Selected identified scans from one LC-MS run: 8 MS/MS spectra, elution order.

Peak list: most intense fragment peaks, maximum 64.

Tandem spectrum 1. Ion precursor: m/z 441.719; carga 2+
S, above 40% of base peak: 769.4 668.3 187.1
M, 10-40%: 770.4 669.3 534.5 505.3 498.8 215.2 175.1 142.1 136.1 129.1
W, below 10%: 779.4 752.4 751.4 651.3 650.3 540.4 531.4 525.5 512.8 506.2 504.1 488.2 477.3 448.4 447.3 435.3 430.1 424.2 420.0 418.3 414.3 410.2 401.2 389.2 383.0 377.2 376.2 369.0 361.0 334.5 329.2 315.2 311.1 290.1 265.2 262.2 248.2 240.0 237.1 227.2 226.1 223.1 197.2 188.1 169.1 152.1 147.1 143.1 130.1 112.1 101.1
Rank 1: ITYSQDR
Confidence: 0.99
Peak identities:
mz,ion
136.1,imm. Y
175.1,y1
187.1,a2
197.2,b2-H2O
215.2,b2
290.1,y2
401.2,y3-NH3
418.3,y3
447.3,b4-H2O
488.2,y4-NH3
505.3,y4
506.2,y4 isotope
650.3,y5-H2O
668.3,y5
669.3,y5 isotope
751.4,y6-H2O
769.4,y6
770.4,y6 isotope

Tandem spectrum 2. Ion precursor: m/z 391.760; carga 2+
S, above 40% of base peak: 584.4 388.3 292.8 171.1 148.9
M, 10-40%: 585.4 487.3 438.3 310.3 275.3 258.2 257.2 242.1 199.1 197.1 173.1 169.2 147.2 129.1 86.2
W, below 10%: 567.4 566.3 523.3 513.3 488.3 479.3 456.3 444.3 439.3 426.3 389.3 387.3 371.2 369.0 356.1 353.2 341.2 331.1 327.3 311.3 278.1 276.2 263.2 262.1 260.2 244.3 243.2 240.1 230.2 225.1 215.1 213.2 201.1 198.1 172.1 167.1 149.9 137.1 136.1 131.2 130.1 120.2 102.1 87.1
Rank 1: VVPVLQK
Confidence: 0.99
Peak identities:
mz,ion
86.2,imm. L/I
129.1,y1-H2O
147.2,y1
171.1,a2
199.1,b2
257.2,y2-H2O
258.2,y2-NH3
275.3,y2
292.8,y5^2
388.3,y3
389.3,y3 isotope
487.3,y4
488.3,y4 isotope
567.4,y5-NH3
584.4,y5
585.4,y5 isotope

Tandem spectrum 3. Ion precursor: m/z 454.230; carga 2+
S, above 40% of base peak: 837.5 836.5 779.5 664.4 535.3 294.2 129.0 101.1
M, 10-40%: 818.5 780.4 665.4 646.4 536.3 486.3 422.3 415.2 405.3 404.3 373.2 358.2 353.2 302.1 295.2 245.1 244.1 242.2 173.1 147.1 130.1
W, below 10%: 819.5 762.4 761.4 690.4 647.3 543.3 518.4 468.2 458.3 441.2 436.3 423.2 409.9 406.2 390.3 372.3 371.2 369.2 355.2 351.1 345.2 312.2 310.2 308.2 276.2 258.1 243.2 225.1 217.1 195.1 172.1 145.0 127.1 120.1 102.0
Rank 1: AGDELQFK
Confidence: 0.99
Peak identities:
mz,ion
101.1,a2
120.1,imm. F
129.0,b2
147.1,y1
244.1,b3
276.2,y2-H2O
294.2,y2
345.2,a4
355.2,b4-H2O
373.2,b4
390.3,y6^2
404.3,y3-H2O
405.3,y3-NH3
406.2,y3-NH3 isotope
422.3,y3
423.2,y3 isotope
458.3,a5
468.2,b5-H2O
486.3,b5
518.4,y4-NH3
535.3,y4
536.3,y4 isotope
646.4,y5-H2O
664.4,y5
665.4,y5 isotope
779.5,y6
780.4,y6 isotope
818.5,y7-H2O
836.5,y7
837.5,y7 isotope

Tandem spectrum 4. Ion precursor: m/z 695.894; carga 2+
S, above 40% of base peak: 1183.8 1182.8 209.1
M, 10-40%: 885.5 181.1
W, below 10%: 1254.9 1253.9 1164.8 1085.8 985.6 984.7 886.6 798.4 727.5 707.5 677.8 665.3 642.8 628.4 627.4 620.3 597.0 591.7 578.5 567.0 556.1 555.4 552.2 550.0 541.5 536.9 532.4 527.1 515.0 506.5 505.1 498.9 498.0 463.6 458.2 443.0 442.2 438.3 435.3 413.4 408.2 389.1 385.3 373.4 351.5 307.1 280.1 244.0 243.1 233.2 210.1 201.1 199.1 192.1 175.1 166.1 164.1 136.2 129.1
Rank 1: HAPTVSAVSVGPLR
Confidence: 0.99
Peak identities:
mz,ion
175.1,y1
181.1,a2
209.1,b2
385.3,y3
389.1,b4-H2O
442.2,y4
541.5,y5
627.4,y13^2
628.4,y6
727.5,y7
798.4,y8
885.5,y9
886.6,y9 isotope
984.7,y10
1182.8,y12
1183.8,y12 isotope
1253.9,y13
1254.9,y13 isotope

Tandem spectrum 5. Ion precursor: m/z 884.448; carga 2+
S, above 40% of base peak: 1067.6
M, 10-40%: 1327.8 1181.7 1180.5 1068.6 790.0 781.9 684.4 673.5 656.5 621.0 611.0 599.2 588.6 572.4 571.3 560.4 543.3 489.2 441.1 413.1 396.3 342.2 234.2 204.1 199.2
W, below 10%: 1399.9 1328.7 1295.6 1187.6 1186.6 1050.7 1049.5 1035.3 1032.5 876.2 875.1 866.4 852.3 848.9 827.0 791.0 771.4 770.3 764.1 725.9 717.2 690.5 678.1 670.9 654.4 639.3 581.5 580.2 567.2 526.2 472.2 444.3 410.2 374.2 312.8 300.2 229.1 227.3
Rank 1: VGGNLFIPTTNSGDFTK
Confidence: 0.90
Peak identities:
mz,ion
300.2,a4
441.1,b5
560.4,a6
567.2,y5
571.3,b6-NH3
588.6,b6
654.4,y6
673.5,a7
684.4,b7-NH3
1067.6,y10
1068.6,y10 isotope
1180.5,y11
1181.7,y11 isotope
1327.8,y12
1328.7,y12 isotope

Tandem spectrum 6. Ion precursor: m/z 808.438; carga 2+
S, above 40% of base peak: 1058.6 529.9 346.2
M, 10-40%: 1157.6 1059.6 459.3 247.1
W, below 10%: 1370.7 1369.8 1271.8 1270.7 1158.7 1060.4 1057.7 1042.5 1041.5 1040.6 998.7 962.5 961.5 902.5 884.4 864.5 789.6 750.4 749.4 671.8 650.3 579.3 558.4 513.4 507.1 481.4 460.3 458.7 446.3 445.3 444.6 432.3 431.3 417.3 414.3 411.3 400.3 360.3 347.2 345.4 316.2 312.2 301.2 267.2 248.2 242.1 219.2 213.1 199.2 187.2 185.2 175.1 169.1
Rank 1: FVVIVPPDVTSASER
Confidence: 0.99
Peak identities:
mz,ion
175.1,y1
219.2,a2
247.1,b2
346.2,b3
431.3,a4
445.3,y4-NH3
446.3,y4-NH3 isotope
459.3,b4
460.3,b4 isotope
481.4,y9^2
529.9,y10^2
558.4,b5
650.3,y6
749.4,y7
750.4,y7 isotope
864.5,y8
961.5,y9
962.5,y9 isotope
1041.5,y10-NH3
1042.5,y10-NH3 isotope
1058.6,y10
1059.6,y10 isotope
1157.6,y11
1158.7,y11 isotope
1270.7,y12
1271.8,y12 isotope
1369.8,y13
1370.7,y13 isotope

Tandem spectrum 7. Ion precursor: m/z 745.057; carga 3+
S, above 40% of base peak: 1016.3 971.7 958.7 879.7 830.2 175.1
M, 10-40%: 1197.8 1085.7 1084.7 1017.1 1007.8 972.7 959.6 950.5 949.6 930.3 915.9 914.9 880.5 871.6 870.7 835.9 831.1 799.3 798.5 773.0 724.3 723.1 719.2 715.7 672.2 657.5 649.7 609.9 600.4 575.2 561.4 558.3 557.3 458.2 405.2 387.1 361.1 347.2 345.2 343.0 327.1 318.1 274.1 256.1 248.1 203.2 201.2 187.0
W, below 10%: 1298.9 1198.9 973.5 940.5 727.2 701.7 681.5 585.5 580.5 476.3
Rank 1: AMDSAVNDMTLITGQKPIVTK
Confidence: 0.99
Peak identities:
mz,ion
175.1,a2
203.2,b2
248.1,y2
318.1,b3
347.2,y3
387.1,b4-H2O
405.2,b4
458.2,b5-H2O
476.3,b5
557.3,y5
558.3,y5 isotope
575.2,b6 or b11^2
715.7,y13^2
773.0,y14^2
830.2,y15^2
870.7,y8
871.6,y8 isotope
879.7,y16^2
914.9,y17^2
949.6,y18-H2O^2
958.7,y18^2
971.7,y9
972.7,y9 isotope
1016.3,y19^2
1084.7,y10
1085.7,y10 isotope
1197.8,y11
1198.9,y11 isotope
1298.9,y12

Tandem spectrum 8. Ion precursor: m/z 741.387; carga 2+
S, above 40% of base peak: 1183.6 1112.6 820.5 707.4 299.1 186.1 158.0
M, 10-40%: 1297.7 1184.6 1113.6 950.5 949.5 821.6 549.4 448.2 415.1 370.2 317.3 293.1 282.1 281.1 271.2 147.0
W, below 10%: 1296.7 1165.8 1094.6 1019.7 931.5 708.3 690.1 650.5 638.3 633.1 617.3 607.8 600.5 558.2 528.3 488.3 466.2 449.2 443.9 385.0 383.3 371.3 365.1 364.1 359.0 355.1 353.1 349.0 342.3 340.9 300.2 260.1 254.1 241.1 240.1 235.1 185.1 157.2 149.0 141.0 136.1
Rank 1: NALAYELGTTMGLK
Confidence: 0.99
Peak identities:
mz,ion
136.1,imm. Y
147.0,y1
158.0,a2
186.1,b2
260.1,y2
271.2,a3
281.1,b3-H2O
282.1,b3-NH3
299.1,b3
317.3,y3
342.3,a4
370.2,b4
371.3,b4 isotope
448.2,y4
449.2,y4 isotope
549.4,y5
650.5,y6
707.4,y7
708.3,y7 isotope
820.5,y8
821.6,y8 isotope
931.5,y9-H2O
949.5,y9
950.5,y9 isotope
1094.6,y10-H2O
1112.6,y10
1113.6,y10 isotope
1183.6,y11
1184.6,y11 isotope
1296.7,y12

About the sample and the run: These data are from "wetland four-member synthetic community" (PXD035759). Conditions of this sample: organism: Ruminiclostridium cellulolyticum + Desulfovibrio vulgaris + Methanospirillum hungatei + Methanosaeta concilii; strain: H10 + Hildenborough + JF-1 + GP6; material: cells (quad-culture cell pellet); medium: modified VM medium with 10 g/L cellulose. Digestion: trypsin. Acquired on LTQ Orbitrap Elite with HCD. Fragment m/z values are accurate only to about 0.5.